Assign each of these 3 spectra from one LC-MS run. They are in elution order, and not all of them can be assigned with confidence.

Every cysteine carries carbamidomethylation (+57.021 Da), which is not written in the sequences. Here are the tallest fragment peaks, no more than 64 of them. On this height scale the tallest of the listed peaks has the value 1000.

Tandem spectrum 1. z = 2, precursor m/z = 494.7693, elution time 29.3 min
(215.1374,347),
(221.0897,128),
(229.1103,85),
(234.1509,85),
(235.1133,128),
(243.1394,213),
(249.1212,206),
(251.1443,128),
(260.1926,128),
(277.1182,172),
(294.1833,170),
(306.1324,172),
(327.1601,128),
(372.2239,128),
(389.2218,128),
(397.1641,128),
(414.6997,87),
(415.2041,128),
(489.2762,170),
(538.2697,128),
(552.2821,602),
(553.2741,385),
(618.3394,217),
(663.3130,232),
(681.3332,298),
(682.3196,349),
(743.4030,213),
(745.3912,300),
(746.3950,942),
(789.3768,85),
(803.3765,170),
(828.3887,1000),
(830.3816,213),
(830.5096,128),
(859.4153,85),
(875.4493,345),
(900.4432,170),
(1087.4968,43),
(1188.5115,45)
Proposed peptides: no reliable match
Neutral mass: 987.524 Da

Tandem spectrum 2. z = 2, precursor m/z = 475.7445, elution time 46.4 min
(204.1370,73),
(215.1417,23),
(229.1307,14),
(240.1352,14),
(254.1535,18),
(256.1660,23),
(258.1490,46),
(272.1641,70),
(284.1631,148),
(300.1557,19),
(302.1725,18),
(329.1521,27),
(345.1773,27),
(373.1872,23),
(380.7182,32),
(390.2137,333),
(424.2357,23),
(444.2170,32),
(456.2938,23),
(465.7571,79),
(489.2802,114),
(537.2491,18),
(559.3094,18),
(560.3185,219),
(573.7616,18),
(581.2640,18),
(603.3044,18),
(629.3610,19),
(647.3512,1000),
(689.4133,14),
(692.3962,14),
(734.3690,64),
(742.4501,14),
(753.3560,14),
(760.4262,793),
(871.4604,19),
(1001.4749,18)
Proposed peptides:
1. M[Oxidation]RSAREGK - uncertain
Neutral mass: 949.474 Da
Matched peaks:
- y2, 204.14
- y4, 489.28
- y5, 560.32
- y6, 647.35
- int(SARE), 444.22

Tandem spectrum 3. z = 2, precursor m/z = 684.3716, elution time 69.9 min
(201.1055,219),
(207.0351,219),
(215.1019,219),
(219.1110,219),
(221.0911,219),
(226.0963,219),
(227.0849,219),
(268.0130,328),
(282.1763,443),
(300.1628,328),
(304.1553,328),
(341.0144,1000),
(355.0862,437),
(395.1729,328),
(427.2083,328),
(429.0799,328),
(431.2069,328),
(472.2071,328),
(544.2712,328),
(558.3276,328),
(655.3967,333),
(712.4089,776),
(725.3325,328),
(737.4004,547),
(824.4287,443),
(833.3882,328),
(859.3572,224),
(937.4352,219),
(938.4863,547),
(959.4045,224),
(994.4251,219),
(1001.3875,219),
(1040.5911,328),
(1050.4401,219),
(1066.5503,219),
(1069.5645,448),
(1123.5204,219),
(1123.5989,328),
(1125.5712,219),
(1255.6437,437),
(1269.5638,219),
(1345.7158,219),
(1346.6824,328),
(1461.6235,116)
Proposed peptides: not identified
Neutral mass: 1366.729 Da

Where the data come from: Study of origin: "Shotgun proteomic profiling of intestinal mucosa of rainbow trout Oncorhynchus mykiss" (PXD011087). This sample is of Oncorhynchus mykiss origin. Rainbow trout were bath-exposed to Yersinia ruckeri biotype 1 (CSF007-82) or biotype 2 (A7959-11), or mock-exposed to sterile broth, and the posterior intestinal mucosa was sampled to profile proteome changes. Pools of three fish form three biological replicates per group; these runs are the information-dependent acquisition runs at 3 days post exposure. Proteins were subjected to digestion with trypsin. The instrument in this experiment was TripleTOF 5600.